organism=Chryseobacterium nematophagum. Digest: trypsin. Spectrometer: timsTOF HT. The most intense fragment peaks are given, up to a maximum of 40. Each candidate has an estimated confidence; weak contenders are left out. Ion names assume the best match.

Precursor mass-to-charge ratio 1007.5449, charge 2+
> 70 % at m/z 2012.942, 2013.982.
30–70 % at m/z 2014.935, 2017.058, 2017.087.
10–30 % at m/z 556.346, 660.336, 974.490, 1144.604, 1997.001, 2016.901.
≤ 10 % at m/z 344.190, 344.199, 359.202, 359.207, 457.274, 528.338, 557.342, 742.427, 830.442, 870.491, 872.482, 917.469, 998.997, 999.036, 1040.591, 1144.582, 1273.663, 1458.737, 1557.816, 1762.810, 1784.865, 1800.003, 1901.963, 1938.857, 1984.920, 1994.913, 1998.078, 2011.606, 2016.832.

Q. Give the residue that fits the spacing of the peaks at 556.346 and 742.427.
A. Observed difference: 186.081. Matching residue: tryptophan (W). Residue mass: 186.079.

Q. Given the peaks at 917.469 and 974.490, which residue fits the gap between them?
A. The difference is 57.021, which corresponds to glycine (G), residue mass 57.021.

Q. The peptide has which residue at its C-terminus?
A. R (arginine).

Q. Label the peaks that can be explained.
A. 359.202 (y3+); 660.336 (y6+); 830.442 (y8+); 917.469 (y9+); 974.490 (y10+); 1144.604 (y12+); 1458.737 (y14+); 1557.816 (y15+); 344.190 (b3+); 457.274 (b4+); 556.346 (b5+); 742.427 (b6+); 870.491 (b7+); 1040.591 (b9+); 999.036 (parent-NH3++)

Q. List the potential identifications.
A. TNKLVWQGIGSGISVDSPR
P(correct): 0.99
Lower-ranked matches: nothing close

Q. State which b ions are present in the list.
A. b3, b4, b5, b6, b7 and b9.